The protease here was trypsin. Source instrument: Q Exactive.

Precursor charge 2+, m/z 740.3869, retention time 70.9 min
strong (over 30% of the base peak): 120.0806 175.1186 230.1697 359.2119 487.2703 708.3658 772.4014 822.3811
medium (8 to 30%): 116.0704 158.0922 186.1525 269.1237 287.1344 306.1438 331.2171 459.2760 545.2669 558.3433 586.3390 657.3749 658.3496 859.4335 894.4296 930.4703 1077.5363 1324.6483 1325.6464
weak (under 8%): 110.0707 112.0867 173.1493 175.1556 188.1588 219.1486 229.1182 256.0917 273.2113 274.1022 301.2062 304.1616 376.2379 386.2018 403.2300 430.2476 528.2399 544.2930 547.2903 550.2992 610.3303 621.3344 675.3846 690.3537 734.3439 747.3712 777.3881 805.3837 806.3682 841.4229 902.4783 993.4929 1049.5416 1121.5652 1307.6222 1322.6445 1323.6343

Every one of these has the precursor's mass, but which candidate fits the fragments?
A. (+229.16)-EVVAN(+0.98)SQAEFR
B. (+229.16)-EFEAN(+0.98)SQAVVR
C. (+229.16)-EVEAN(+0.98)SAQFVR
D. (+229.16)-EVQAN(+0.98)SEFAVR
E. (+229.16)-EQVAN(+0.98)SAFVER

E
Matching b and y ions: 3 for A, 3 for B, 4 for C, 10 for D and 17 for E.

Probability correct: 99%
Annotation:
112.0867: imm(R-NH3)
120.0806: imm(F)
158.0922: y1-NH3
175.1186: y1
229.1182: internal VE
230.1697: intact tag
256.0917: internal AN(+0.98)S-H2O
274.1022: internal AN(+0.98)S
287.1344: y2-NH3
304.1616: y2
306.1438: internal SAF
331.2171: a1
359.2119: b1
386.2018: y3-NH3
403.2300: y3
459.2760: a2
487.2703: b2
550.2992: y4
558.3433: a3
586.3390: b3
621.3344: y5
657.3749: b4
690.3537: y6-H2O
708.3658: y6
772.4014: b5
805.3837: y7-H2O
806.3682: y7-NH3
841.4229: b6-H2O
859.4335: b6
894.4296: y8
902.4783: a7
930.4703: b7
993.4929: y9
1049.5416: a8
1077.5363: b8
1121.5652: y10